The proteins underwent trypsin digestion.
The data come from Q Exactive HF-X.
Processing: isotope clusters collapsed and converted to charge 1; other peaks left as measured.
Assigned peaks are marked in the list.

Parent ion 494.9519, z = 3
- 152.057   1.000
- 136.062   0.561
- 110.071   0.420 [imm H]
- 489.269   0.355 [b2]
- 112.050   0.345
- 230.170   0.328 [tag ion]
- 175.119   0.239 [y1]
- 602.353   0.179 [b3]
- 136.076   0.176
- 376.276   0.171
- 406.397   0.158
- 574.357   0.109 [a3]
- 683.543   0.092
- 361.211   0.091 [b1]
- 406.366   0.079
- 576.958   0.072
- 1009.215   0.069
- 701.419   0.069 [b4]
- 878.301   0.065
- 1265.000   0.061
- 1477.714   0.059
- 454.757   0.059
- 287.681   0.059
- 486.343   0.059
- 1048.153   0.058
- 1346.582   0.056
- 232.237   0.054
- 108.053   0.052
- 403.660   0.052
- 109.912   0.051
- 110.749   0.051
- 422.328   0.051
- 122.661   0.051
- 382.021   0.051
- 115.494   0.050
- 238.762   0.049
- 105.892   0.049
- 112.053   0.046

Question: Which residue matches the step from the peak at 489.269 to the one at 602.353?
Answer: The separation is 113.084, consistent with leucine or isoleucine (L/I) at residue mass 113.084.

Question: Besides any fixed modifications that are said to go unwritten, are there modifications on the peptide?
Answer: Yes, specifically a TMT 6/10/11-plex tag on the N-terminus.

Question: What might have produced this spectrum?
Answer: (+229.16)-MQIVLQGHATR
Estimated probability: 98%

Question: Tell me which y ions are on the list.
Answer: y1.

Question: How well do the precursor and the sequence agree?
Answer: The m/z calculates to 494.9519, so the error is -0.1 ppm.

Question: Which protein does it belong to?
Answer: Zinc finger protein 143 (ZNF143, P52747), residues 214 to 224.